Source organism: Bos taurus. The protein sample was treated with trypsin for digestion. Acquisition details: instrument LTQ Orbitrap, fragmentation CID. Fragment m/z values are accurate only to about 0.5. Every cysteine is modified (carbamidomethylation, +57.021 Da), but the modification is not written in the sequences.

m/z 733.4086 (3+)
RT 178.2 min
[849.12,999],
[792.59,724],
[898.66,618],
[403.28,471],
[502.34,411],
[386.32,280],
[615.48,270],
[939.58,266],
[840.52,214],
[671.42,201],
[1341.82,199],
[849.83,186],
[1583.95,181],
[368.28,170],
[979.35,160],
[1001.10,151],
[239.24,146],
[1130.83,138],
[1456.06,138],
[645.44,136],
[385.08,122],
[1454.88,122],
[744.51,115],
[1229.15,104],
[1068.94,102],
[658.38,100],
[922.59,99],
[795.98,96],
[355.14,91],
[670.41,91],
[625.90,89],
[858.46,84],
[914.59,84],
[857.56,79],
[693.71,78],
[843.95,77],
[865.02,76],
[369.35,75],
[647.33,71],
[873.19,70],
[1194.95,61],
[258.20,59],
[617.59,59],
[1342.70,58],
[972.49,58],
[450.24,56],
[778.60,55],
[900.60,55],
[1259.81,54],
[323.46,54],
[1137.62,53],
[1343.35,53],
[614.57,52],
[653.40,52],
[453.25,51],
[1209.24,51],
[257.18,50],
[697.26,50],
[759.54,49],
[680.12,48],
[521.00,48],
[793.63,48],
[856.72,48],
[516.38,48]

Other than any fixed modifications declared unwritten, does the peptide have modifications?
No, none.

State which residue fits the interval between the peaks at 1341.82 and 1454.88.
Observed 113.06, residue mass 113.08, matched to leucine or isoleucine (L/I).

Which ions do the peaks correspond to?
403.28 → y3 +QQK
502.34 → y4 +V
615.48 → y5 +I
744.51 → y6 +E
857.56 → y7 +L
1130.83 → y9 +CL
1259.81 → y10 +E
680.12 → y11 2+ +V
873.19 → y15 2+
922.59 → y16 2+ +V
979.35 → y17 2+ +L
670.41 → b6
840.52 → b8 +GL
939.58 → b9 +V
1341.82 → b12 +ECL
1454.88 → b13 +L
1583.95 → b14 +E
792.59 → b14 2+
849.12 → b15 2+ +I
898.66 → b16 2+ +V
257.18 → y2-H2O
258.20 → y2-NH3
386.32 → y3-NH3
653.40 → b6-NH3
1342.70 → b12 isotope
1456.06 → b13 isotope

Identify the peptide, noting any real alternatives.
LQLVESGLVECLLEIVQQK - 0.99

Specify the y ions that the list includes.
y3, y4, y5, y6, y7, y9, y10, y11, y15, y16 and y17.